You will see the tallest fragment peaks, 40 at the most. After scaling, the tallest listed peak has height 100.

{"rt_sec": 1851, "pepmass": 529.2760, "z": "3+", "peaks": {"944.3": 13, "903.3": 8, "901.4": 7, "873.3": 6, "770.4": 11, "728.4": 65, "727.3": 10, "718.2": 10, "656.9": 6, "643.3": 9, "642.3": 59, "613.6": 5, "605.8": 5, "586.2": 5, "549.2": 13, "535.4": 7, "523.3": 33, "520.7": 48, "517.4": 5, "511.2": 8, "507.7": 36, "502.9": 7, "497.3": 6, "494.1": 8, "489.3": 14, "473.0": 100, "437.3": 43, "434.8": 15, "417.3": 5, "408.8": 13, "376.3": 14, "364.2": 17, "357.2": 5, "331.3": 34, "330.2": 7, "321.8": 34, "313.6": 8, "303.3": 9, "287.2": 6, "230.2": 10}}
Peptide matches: {"(+229.16)-EGVTEAGAPQGGQR": "90%"}
Mods: a TMT 6/10/11-plex tag on the N-terminus; Chemical formula: C62[13C]4H109N20[15N]O24; Calculated mass: 1584.8059 Da; Precursor error: +0.2 ppm; Matched intensity: 53%; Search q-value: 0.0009; Observed mass: 1584.806 Da; Order not fixed by the main ion series: E1-A6, P9-Q10, Q13-R14
Marked peaks: y2 +QR = 303.3; y4 +GG = 417.3; y6(2+) +PQ = 321.8; y7(2+) +A = 357.2; y8 +G = 770.4; b6(2+) = 408.8; b7 +G = 873.3; b7(2+) = 437.3; b8 +A = 944.3; b8(2+) = 473.0; b3-H2O = 497.3; b5-H2O = 727.3; a1 = 331.3; y6 or b12(2+) = 642.3; prec-H2O(3+) = 523.3

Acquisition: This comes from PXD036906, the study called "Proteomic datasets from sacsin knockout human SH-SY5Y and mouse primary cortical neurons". The analysed material came from Mus musculus. The digestion used trypsin. Fragmentation = CID. The fragment scans are low resolution (about ±0.5 m/z).